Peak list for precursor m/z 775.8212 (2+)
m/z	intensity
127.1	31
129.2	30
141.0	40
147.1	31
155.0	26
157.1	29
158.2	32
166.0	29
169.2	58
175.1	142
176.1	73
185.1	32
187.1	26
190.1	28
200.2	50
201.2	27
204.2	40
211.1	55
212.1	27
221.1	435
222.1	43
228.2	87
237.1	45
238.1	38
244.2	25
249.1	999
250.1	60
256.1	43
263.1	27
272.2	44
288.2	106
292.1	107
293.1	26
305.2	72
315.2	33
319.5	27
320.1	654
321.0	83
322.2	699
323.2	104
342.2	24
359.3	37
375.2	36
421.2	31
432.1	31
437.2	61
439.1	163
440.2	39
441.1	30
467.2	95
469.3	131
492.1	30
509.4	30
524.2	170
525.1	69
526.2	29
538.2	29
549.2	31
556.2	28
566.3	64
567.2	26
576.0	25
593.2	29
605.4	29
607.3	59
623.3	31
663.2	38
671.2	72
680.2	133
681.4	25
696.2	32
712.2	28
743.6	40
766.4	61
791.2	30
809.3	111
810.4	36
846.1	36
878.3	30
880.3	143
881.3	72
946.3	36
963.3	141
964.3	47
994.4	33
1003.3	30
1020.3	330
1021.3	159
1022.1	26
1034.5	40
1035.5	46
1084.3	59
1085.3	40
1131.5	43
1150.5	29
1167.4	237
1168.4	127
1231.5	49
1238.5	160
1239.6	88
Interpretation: [Ammonia-loss]-QHAFGM[Oxidation]AENEDFR
Estimated probability: 0.99
Modified residues: ammonia loss on the N-terminus and oxidation on M6; Elemental formula: C66H91N19O23S; Precursor error: +1.5 ppm; Matched intensity: 53%; Backbone bonds with an ion: 11 of 12; Protein: Synapsin-2 (Syn2, Q64332); Residues: 188-200; Species: Mus musculus
Labelled peaks: 157.1 is y1-H2O | 158.2 is y1-NH3 | 175.1 is y1 | 221.1 is a2 | 249.1 is b2 | 292.1 is a3 | 305.2 is y2-NH3 | 320.1 is b3 | 322.2 is y2 | 437.2 is y3 | 439.1 is a4 | 467.2 is b4 | 524.2 is b5 | 525.1 is b5 iso1 | 549.2 is y4-NH3 | 566.3 is y4 | 567.2 is y4 iso1 | 663.2 is y5-NH3 | 671.2 is b6 | 680.2 is y5 | 681.4 is y5 iso1 | 809.3 is y6 | 810.4 is y6 iso1 | 880.3 is y7 | 881.3 is y7 iso1 | 1231.5 is y10

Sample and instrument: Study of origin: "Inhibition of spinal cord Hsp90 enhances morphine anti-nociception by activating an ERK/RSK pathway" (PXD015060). Sample source (organism): Mus musculus. Conditions of this sample: material: spinal cord lysate; extract: SDS-PAGE gel slice, in-gel trypsin digest. Instrument = Orbitrap Fusion Lumos. Fragments were measured at unit resolution, so match them within 0.5 m/z.